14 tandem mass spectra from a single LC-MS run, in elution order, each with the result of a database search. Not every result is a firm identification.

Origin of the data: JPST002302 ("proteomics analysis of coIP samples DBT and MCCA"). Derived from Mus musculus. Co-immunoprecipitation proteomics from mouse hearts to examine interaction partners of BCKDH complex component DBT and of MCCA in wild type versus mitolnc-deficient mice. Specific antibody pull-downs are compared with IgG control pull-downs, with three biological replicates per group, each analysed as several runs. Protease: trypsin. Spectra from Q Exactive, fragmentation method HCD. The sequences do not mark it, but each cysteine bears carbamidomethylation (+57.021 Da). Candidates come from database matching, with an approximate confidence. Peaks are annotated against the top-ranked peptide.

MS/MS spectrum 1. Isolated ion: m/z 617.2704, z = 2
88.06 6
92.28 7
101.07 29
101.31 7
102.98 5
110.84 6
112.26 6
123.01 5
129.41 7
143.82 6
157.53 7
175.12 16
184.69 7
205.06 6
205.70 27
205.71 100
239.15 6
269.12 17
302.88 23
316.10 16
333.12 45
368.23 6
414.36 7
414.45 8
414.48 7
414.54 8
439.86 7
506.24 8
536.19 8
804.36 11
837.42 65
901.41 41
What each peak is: 175.12 y1, 506.24 y4, 804.36 y8, 901.41 y9, 205.06 b2, 333.12 b3, 837.42 y9-CH4SO, 269.12 b3-CH4SO, 316.10 b3-NH3, 101.07 imm. Q
Proposed peptides:
1. M(ox)GQPGPGSM(ox)PSR [0.90]
Precursor neutral mass: 1232.526 Da

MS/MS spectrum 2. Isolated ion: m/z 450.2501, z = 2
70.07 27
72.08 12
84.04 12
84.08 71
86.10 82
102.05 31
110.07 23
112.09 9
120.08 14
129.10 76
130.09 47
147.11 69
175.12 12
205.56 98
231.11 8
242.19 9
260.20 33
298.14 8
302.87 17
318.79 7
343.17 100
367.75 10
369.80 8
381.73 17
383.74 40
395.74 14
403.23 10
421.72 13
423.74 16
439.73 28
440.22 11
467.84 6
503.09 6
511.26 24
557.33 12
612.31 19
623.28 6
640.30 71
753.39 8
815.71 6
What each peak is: 147.11 y1, 260.20 y2, 557.33 y5, 343.17 b3, 440.22 b4, 511.26 b5, 640.30 b6, 753.39 b7, 129.10 y1-H2O, 130.09 y1-NH3, 242.19 y2-H2O, 623.28 b6-NH3, 612.31 a6, 298.14 int. PAE, 70.07 imm. P, 84.04 imm. E-H2O, 84.08 imm. K-NH3, 86.10 imm. L/I, 102.05 imm. E, 112.09 imm. R-NH3
Proposed peptides:
1. RADPAELK [0.99]
Precursor neutral mass: 898.486 Da

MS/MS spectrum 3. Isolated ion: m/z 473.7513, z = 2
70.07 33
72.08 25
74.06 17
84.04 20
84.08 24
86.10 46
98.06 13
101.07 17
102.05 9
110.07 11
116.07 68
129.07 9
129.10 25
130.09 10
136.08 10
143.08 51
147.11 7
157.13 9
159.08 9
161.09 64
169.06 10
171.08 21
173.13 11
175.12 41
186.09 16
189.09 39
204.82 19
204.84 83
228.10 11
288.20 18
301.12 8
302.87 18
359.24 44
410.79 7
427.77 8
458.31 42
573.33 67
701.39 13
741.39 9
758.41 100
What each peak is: 175.12 y1, 288.20 y2, 359.24 y3, 458.31 y4, 573.33 y5, 701.39 y6, 758.41 y7, 189.09 b2, 741.39 y7-NH3, 171.08 b2-H2O, 228.10 b3-H2O, 161.09 a2, 159.08 int. TG, 186.09 int. GQ, 301.12 int. GQD, 72.08 imm. V, 74.06 imm. T, 84.04 imm. Q-NH3, 86.10 imm. L/I, 101.07 imm. Q
Proposed peptides:
1. STGQDVALR [0.99]
Precursor neutral mass: 945.488 Da

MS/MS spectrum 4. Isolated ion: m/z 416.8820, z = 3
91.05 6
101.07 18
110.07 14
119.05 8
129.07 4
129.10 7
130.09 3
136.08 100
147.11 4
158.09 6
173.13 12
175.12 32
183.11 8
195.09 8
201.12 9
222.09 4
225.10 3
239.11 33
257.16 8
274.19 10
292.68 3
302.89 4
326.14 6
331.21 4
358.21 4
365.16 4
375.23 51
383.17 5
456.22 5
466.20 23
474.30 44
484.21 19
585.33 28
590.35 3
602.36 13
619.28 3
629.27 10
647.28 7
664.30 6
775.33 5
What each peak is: 175.12 y1, 274.19 y2, 375.23 y3, 474.30 y4, 602.36 y5, 239.11 b2, 326.14 b3, 383.17 b4, 484.21 b5, 647.28 b6, 775.33 b7, 158.09 y1-NH3, 257.16 y2-NH3, 358.21 y3-NH3, 585.33 y5-NH3, 292.68 y5-H2O 2+, 365.16 b4-H2O, 466.20 b5-H2O, 629.27 b6-H2O, 456.22 a5, 619.28 a6, 173.13 int. VT-CO, 183.11 int. VT-H2O, 201.12 int. VT, 225.10 int. HS, 101.07 imm. Q, 110.07 imm. H, 136.08 imm. Y
Proposed peptides:
1. THSGTYQVTVR [0.99]
Precursor neutral mass: 1247.624 Da

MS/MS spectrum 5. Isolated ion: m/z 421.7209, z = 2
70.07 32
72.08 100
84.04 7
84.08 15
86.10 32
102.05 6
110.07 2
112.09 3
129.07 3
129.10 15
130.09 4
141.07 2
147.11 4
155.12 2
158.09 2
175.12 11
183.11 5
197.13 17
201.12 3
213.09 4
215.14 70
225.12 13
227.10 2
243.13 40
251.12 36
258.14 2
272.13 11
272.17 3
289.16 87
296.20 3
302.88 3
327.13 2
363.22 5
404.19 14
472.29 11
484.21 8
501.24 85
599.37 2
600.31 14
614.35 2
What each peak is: 175.12 y1, 289.16 y2, 404.19 y3, 501.24 y4, 251.12 y4 2+, 600.31 y5, 243.13 b2, 158.09 y1-NH3, 272.13 y2-NH3, 484.21 y4-NH3, 225.12 b2-H2O, 102.05 a1, 215.14 a2, 197.13 int. VP, 213.09 int. PD, 327.13 int. PDN, 70.07 imm. P, 72.08 imm. V, 84.04 imm. E-H2O, 86.10 imm. L/I, 112.09 imm. R-NH3
Proposed peptides:
1. ELVPDNR [0.99]
Precursor neutral mass: 841.427 Da

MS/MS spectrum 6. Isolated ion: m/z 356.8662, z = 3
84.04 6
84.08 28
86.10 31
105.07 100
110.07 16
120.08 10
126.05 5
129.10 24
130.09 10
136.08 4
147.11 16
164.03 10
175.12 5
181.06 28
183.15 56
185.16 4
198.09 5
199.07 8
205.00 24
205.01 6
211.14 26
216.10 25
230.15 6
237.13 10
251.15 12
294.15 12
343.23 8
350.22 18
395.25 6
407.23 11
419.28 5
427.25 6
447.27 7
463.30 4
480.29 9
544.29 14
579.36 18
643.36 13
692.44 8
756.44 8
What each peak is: 147.11 y1, 294.15 y2, 407.23 y3, 544.29 y4, 643.36 y5, 756.44 y6, 427.25 y7 2+, 216.10 b2, 129.10 y1-H2O, 130.09 y1-NH3, 230.15 y2-CH4SO, 343.23 y3-CH4SO, 480.29 y4-CH4SO, 579.36 y5-CH4SO, 692.44 y6-CH4SO, 395.25 y7-CH4SO 2+, 198.09 b2-H2O, 199.07 b2-NH3, 350.22 int. LVH, 447.27 int. PLVH, 463.30 int. LVHL, 84.04 imm. Q-NH3, 84.08 imm. K-NH3, 86.10 imm. L/I, 110.07 imm. H
Proposed peptides:
1. SQPLVHLM(ox)K [0.99]
Precursor neutral mass: 1067.577 Da

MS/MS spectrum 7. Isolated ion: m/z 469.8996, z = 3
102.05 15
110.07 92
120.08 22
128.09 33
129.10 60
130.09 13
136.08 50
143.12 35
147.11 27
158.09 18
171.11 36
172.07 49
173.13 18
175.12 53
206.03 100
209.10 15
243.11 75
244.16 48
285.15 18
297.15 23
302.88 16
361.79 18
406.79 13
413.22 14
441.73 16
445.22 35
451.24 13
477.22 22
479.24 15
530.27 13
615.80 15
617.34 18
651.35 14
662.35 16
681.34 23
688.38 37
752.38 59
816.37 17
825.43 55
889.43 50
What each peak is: 175.12 y1, 243.11 y3 2+, 816.37 y6, 477.22 y7 2+, 171.11 b2, 285.15 b3, 158.09 y1-NH3, 681.34 y5-CH4SO, 752.38 y6-CH4SO, 889.43 y7-CH4SO, 445.22 y7-CH4SO 2+, 143.12 a2, 110.07 imm. H, 136.08 imm. Y
Proposed peptides:
1. LGNAVHAM(ox)IM(ox)YR [0.99]
Precursor neutral mass: 1406.677 Da

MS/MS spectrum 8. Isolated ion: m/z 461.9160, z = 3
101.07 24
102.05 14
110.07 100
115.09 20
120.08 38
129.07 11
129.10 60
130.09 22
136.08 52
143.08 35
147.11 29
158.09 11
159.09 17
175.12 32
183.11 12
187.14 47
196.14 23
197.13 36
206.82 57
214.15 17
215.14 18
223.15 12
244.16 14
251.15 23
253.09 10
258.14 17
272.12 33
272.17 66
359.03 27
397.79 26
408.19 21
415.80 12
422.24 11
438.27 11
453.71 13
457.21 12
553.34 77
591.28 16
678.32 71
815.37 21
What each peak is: 175.12 y1, 591.28 y5, 678.32 y6, 815.37 y7, 408.19 y7 2+, 158.09 y1-NH3, 438.27 b4-H2O, 101.07 a1, 214.15 a2, 110.07 imm. H
Proposed peptides:
1. QLTLLHSNTNSR [0.90]
Precursor neutral mass: 1382.726 Da

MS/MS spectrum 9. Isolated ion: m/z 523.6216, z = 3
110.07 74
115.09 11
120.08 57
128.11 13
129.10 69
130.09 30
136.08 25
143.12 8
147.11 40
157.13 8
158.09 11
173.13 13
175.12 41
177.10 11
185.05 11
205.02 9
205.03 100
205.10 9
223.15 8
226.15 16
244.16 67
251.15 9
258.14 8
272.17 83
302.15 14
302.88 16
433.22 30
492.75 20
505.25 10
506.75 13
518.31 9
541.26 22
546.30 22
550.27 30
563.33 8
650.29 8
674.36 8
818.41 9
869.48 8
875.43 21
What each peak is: 147.11 y1, 244.16 y2, 433.22 b3, 546.30 b4, 674.36 b5, 818.41 b7, 875.43 b8, 506.75 b9 2+, 550.27 b10 2+, 129.10 y1-H2O, 130.09 y1-NH3, 226.15 y2-H2O, 541.26 b10-H2O 2+, 518.31 a4, 110.07 imm. H, 120.08 imm. F
Proposed peptides:
1. RFELQGSGHSLLPK [0.99]
Precursor neutral mass: 1567.843 Da

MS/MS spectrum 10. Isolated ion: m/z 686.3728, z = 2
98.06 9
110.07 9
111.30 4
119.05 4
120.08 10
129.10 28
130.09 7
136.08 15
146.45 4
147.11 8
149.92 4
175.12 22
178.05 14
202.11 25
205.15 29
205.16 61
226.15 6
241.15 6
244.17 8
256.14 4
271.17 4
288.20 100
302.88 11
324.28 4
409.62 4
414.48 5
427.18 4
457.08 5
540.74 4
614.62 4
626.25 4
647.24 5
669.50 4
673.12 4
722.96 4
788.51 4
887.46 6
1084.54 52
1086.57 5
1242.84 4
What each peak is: none
Proposed peptides: unassigned
Precursor neutral mass: 1370.731 Da

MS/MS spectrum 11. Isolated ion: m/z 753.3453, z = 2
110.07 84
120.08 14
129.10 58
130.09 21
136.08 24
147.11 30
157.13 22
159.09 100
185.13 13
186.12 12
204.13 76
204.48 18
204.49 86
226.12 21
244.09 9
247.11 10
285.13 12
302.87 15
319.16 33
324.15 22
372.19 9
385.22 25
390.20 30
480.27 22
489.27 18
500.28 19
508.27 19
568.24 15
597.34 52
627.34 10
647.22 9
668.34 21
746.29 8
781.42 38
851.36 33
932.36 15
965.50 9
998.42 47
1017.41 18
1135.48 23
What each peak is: 147.11 y1, 204.13 y2, 319.16 y3, 390.20 y4, 489.27 y5, 851.36 y8, 998.42 y9, 1135.48 y10, 568.24 y10 2+, 185.13 b2, 508.27 b4, 1017.41 b8, 129.10 y1-H2O, 130.09 y1-NH3, 186.12 y2-H2O, 372.19 y4-H2O, 157.13 a2, 480.27 a4, 244.09 int. ADG, 285.13 int. HF, 324.15 int. WH, 110.07 imm. H, 120.08 imm. F, 159.09 imm. W
Proposed peptides:
1. ALWHFSCDVADGK [0.99]
Precursor neutral mass: 1504.676 Da

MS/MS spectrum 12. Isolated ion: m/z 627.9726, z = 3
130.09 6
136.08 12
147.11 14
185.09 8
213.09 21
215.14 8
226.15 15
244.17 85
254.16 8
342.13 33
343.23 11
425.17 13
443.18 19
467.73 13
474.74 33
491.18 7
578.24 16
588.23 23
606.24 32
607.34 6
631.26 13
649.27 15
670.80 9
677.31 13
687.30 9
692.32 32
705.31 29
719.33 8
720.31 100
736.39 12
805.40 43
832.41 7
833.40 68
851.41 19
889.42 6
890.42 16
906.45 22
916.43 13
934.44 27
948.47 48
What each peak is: 147.11 y1, 705.31 y6, 833.40 y7, 934.44 y8, 467.73 y8 2+, 948.47 b8, 130.09 y1-NH3, 687.30 y6-H2O, 916.43 y8-H2O
Proposed peptides:
1. LQTCFINATKGEEQDK [0.90]
Precursor neutral mass: 1880.896 Da

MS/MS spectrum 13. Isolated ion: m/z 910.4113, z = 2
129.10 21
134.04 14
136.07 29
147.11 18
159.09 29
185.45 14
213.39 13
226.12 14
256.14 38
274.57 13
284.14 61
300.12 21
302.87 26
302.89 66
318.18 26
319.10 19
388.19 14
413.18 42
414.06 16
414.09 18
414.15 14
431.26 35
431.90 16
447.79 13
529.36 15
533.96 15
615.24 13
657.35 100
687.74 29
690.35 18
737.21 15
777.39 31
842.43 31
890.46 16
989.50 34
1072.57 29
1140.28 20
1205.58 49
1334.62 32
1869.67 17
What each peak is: 147.11 y1, 318.18 y3, 431.26 y4, 657.35 y6, 842.43 y8, 989.50 y9, 1205.58 y11, 1334.62 y12, 300.12 b3, 615.24 b5, 129.10 y1-H2O, 413.18 int. PWE, 159.09 imm. W
Proposed peptides:
1. SDPWESEFGQPELGNK [0.99]
Precursor neutral mass: 1818.808 Da

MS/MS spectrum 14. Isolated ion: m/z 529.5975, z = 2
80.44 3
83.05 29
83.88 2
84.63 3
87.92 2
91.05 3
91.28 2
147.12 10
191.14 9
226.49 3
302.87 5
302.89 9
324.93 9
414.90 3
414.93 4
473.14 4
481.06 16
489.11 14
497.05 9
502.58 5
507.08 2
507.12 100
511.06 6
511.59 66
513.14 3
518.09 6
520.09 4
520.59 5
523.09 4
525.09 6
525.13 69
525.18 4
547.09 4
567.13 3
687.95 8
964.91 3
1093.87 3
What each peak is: none
Proposed peptides: none found
Precursor neutral mass: 1057.180 Da